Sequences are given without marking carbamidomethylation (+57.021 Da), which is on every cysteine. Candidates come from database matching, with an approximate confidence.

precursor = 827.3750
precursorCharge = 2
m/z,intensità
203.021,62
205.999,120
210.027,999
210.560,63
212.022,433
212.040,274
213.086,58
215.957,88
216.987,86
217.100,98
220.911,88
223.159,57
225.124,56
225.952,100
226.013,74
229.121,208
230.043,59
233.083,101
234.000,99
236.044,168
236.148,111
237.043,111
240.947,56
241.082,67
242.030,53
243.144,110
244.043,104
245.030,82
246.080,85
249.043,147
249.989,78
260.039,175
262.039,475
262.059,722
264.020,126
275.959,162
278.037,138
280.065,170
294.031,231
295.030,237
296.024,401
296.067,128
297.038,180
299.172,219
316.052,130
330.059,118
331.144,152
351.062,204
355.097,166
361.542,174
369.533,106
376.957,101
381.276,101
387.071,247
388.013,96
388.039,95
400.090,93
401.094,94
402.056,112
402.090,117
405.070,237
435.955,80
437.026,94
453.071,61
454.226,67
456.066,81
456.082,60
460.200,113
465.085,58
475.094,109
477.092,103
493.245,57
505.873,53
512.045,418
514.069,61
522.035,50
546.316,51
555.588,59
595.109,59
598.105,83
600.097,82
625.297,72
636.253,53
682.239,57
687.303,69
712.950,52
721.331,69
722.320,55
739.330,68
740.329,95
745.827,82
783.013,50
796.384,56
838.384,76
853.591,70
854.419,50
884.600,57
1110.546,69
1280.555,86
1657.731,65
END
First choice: EVAQMEQVDFQDSK 60%; alternatively something unlisted 40%
Observed mass: 1652.735 Da
Matched peaks: b2 (229.121), y4-NH3 (460.200), y7 (838.384), y6 (739.330)

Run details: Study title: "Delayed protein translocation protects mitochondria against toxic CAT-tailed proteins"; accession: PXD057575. Organism: Saccharomyces cerevisiae. The study screens yeast for factors in mitochondrial ribosome-associated quality control and asks how Pth2, an outer mitochondrial membrane peptidyl-tRNA hydrolase, affects aggregation of CAT-tailed mitochondrial proteins. Experimental condition: material: cells; treatment: GFP-Trap pull-down of NS-mtGFP; medium: SLac-Ura with 0.5% galactose; time: 20 h growth; extract: on-bead tryptic digest. The digestion used trypsin. The experiment used impact II as its mass spectrometer. The peak lists were processed by MaxQuant, which moves fragments of known charge to their 1+ m/z.